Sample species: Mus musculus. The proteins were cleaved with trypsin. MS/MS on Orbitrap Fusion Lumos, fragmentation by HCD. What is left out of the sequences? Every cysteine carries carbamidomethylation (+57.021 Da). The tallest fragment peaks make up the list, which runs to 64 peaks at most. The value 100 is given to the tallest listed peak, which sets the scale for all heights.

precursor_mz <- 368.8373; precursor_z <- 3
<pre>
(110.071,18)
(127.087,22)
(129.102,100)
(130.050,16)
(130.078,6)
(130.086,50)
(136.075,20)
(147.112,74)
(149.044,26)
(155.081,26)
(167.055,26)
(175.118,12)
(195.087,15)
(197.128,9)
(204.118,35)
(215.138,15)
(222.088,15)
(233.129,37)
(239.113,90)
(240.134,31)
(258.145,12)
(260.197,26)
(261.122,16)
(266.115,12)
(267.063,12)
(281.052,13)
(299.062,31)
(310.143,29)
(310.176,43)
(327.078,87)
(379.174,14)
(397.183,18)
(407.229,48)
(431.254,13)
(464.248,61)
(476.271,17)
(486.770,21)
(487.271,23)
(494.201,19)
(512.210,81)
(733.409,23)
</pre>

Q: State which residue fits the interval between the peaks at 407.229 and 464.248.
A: The difference is 57.019, which corresponds to glycine (G), residue mass 57.021.

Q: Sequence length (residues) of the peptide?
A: Number of residues: 10.

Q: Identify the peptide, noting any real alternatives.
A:
  THASDEGPYK [0.99]

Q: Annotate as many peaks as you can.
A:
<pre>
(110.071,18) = imm(H)
(127.087,22) = int GP-CO
(129.102,100) = y_1-H2O+
(130.050,16) = none
(130.078,6) = none
(130.086,50) = y_1-NH3+
(136.075,20) = imm(Y)
(147.112,74) = y_1+
(149.044,26) = none
(155.081,26) = int GP
(167.055,26) = none
(175.118,12) = none
(195.087,15) = none
(197.128,9) = none
(204.118,35) = y_3++
(215.138,15) = none
(222.088,15) = none
(233.129,37) = int PY-CO
(239.113,90) = b_2+
(240.134,31) = none
(258.145,12) = none
(260.197,26) = none
(261.122,16) = int PY
(266.115,12) = none
(267.063,12) = none
(281.052,13) = none
(299.062,31) = none
(310.143,29) = none
(310.176,43) = y_2+
(327.078,87) = none
(379.174,14) = b_4-H2O+
(397.183,18) = b_4+
(407.229,48) = y_3+
(431.254,13) = none
(464.248,61) = y_4+
(476.271,17) = none
(486.770,21) = none
(487.271,23) = none
(494.201,19) = b_5-H2O+
(512.210,81) = b_5+
(733.409,23) = none
</pre>

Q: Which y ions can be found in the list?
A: y1, y2, y3 and y4.

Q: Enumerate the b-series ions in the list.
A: b2, b4 and b5.

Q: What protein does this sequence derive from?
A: Titin (Ttn, A2ASS6), residues 2513 to 2522.